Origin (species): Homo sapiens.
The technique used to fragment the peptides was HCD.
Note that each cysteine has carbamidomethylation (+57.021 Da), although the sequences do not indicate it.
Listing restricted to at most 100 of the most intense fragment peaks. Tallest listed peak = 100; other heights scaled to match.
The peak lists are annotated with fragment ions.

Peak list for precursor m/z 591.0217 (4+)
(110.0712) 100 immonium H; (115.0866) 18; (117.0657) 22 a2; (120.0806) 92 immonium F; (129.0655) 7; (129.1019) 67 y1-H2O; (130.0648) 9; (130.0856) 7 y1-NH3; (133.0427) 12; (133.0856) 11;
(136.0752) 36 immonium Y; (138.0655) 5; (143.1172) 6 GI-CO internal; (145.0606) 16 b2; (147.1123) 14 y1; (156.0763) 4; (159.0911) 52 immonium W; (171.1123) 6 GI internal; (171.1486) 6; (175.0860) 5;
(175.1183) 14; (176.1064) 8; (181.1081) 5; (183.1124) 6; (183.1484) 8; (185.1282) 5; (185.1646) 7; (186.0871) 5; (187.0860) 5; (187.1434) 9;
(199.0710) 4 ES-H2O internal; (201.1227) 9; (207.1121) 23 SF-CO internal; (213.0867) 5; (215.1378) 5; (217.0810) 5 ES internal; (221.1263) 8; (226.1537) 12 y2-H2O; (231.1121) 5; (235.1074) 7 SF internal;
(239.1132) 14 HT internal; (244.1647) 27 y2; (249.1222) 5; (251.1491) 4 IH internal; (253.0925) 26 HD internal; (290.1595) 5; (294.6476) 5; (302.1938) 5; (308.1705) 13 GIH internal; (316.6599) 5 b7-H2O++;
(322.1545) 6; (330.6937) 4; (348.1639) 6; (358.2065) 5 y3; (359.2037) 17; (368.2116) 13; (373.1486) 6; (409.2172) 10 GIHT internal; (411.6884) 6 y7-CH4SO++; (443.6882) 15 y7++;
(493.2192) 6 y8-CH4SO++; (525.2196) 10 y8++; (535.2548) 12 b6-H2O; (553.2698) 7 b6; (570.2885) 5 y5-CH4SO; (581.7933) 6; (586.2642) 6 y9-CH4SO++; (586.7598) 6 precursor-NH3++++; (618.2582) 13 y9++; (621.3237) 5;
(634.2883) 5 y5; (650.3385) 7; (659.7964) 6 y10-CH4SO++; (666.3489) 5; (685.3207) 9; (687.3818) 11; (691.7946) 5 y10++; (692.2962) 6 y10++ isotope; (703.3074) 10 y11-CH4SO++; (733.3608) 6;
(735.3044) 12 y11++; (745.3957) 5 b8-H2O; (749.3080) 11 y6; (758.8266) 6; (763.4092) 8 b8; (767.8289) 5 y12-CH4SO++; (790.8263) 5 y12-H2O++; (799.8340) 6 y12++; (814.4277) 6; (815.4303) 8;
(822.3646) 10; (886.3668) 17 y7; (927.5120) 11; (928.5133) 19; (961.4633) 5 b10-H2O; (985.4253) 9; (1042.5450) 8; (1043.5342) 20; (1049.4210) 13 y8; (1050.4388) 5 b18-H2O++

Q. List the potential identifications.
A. GSGIHTPLESFWYHDM[+15.9949]ENPK (0.99)

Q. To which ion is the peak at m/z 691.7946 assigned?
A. m/z 691.7946 = y10++; the last 10 residues (FWYHDMENPK), charge 2+.

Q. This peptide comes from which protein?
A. Biotinidase (BTD, P43251), residues 310 to 329.

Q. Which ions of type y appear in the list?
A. y1, y2, y3, y5, y6, y7, y8, y9, y10, y11 and y12.

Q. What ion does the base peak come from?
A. The ion at m/z 110.0712 is immonium H, corresponding to the immonium ion of histidine.